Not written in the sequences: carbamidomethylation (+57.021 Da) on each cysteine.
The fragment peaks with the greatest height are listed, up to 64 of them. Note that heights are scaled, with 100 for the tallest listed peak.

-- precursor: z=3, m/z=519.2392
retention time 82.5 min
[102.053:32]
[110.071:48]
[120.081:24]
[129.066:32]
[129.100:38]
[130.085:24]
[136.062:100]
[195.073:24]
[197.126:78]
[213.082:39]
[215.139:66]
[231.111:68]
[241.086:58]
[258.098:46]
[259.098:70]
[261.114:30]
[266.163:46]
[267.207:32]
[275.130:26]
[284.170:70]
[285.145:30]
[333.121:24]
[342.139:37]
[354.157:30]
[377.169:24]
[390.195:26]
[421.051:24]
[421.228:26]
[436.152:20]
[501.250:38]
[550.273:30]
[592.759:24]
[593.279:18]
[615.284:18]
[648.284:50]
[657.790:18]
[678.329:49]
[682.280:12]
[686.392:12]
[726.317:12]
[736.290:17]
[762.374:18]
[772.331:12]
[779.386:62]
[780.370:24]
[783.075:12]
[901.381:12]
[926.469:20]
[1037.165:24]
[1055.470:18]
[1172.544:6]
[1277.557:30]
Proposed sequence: EIEEEFTQEHHK (prob. 99%)
Modified residues: none; Elemental formula: C67H98N18O25; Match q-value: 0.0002; Order not shown by the fragments: E1-E3, E5-F6, H11-K12
Fragment assignments:
m/z 284.170: y(2) +HK
m/z 421.228: y(3) +H
m/z 550.273: y(4) +E
m/z 678.329: y(5) +Q
m/z 779.386: y(6) +T
m/z 390.195: y(6)^2+
m/z 1055.470: y(8) +EF
m/z 592.759: y(9)^2+ +E
m/z 129.100: y(1)-H2O
m/z 130.085: y(1)-NH3
m/z 648.284: y(10)-H2O^2+
m/z 215.139: a(2)
m/z 110.071: imm. H
m/z 120.081: imm. F

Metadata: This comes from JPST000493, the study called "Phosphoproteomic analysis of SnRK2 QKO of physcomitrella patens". Phosphopeptide analysis by LC-MS/MS on a TripleTOF 5600; identification with Mascot and label-free quantification with Skyline. Conditions of this sample: organism: Physcomitrella patens. The digestion used trypsin. Data were collected on TripleTOF 5600.